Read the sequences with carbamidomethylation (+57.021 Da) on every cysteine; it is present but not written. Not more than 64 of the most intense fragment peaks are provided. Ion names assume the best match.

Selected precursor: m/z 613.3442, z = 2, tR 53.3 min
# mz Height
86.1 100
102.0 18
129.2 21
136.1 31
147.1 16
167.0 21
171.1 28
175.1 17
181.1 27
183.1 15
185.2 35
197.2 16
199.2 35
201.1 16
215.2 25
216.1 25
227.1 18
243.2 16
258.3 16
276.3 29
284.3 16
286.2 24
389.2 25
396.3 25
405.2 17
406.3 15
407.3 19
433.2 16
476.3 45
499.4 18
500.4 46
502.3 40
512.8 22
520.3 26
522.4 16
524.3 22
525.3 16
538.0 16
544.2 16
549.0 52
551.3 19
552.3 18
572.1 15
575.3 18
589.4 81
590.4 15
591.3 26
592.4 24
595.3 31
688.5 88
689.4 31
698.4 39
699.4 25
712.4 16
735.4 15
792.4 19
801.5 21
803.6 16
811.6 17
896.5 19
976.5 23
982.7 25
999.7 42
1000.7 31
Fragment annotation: 86.1 (Imm-L/I) | 175.1 (y1) | 199.2 (a2) | 227.1 (b2) | 276.3 (y2) | 405.2 (y3) | 407.3 (b4-H2O) | 476.3 (y4) | 500.4 (y9++) | 520.3 (b5-H2O) | 549.0 (y10++) | 589.4 (y5) | 590.4 (y5 iso1) | 688.5 (y6) | 689.4 (y6 iso1) | 801.5 (y7) | 803.6 (b8-H2O) | 982.7 (y9-NH3) | 999.7 (y9) | 1000.7 (y9 iso1)
Peptide matches: {"EPPTLVLAETR": "firm"}
Elemental formula: C54H92N14O18
Calculated mass: 1224.6714 Da
Precursor error: +2.0 ppm
Bond coverage: 9 of 10
Protein: Uncharacterized protein (TGME49_225020, S8G5Q1)
Measured neutral mass: 1224.674 Da

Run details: The sample analysed here came from Toxoplasma gondii. Enzymatic digestion was performed using trypsin. The instrument was Orbitrap Eclipse. The fragment scans are low resolution (about ±0.5 m/z).